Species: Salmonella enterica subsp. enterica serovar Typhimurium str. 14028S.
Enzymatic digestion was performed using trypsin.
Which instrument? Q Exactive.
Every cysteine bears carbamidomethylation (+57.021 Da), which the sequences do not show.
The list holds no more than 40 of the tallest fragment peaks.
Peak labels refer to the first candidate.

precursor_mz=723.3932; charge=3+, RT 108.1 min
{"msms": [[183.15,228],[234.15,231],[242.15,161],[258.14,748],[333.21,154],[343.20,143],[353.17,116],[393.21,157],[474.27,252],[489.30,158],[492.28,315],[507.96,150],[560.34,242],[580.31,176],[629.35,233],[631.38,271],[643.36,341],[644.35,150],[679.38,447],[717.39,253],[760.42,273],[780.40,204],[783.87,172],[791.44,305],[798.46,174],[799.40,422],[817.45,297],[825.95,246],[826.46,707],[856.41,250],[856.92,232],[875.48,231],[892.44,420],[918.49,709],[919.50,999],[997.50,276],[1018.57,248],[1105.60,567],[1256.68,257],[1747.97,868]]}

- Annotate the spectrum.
  234.15 → y2
242.15 → internal-AGL
258.14 → b3
333.21 → y3
343.20 → internal-GVVS
489.30 → y5
492.28 → internal-PPPSL
560.34 → y6
580.31 → y13++
631.38 → y7
717.39 → precursor-H2O+++
760.42 → y8
799.40 → b8
817.45 → y18-NH3++
825.95 → y18++
918.49 → y10
1256.68 → y14
1747.97 → y19

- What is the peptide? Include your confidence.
  SGLYPPPSLPAGLGTEAAGVVSK
Certainty: confident, 99%

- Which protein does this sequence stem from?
  Quinone oxidoreductase (qor, P40783, Salmonella typhimurium), residues 49 to 71 (not unique: other genes encoding it, 20).

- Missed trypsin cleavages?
  None present.

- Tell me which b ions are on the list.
  b3 and b8.

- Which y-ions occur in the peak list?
  y2, y3, y5, y6, y7, y8, y10, y13, y14, y18 and y19.